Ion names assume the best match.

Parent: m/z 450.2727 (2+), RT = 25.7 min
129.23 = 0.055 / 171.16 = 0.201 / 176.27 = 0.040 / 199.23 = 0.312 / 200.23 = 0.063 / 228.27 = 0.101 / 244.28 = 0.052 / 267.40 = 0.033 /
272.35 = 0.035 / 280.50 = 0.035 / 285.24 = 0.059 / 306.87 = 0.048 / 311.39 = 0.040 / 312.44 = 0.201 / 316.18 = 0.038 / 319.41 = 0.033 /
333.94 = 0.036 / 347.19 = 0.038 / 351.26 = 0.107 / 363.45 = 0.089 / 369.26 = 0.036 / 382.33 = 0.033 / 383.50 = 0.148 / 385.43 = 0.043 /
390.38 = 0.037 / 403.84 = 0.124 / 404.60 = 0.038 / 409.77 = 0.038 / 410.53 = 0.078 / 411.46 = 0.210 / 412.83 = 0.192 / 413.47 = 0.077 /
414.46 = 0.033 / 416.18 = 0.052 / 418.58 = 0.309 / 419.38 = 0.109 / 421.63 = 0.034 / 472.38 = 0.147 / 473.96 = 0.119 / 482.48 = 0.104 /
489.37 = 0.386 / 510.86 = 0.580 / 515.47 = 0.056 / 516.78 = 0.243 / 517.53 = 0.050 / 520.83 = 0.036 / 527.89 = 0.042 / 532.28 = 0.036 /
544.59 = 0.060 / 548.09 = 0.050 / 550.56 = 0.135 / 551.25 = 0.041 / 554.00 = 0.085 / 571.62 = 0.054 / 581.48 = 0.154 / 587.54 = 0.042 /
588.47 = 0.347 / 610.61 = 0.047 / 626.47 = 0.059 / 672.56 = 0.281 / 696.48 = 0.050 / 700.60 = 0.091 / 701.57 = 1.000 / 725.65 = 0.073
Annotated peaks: y_2 319.41, y_4 489.37, y_5 588.47, y_6 701.57, y_6 2+ 351.26, b_2 199.23, b_3 312.44, b_4 411.46, b_5 482.48, b_6 581.48, y_1-H2O 129.23, y_4-NH3 472.38, a_2 171.16
ID: VVLVAVD(+57.02)K
Conf.: 0.55
Alternatives: VVLVAVDK(+57.02) (confidence 0.10); other (confidence 0.35)
The site of the modification is ambiguous.
Neutral mass: 898.531 Da

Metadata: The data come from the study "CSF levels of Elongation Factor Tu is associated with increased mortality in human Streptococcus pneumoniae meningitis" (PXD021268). Derived from Homo sapiens. The sample: material: cerebrospinal fluid; clinical group: pneumococcal meningitis; time: hospital admission, before antibiotics. Protease for the digest: trypsin. Precursors were fragmented using CID; instrument: LTQ Orbitrap. MS2 resolution: low (0.5 m/z tolerance).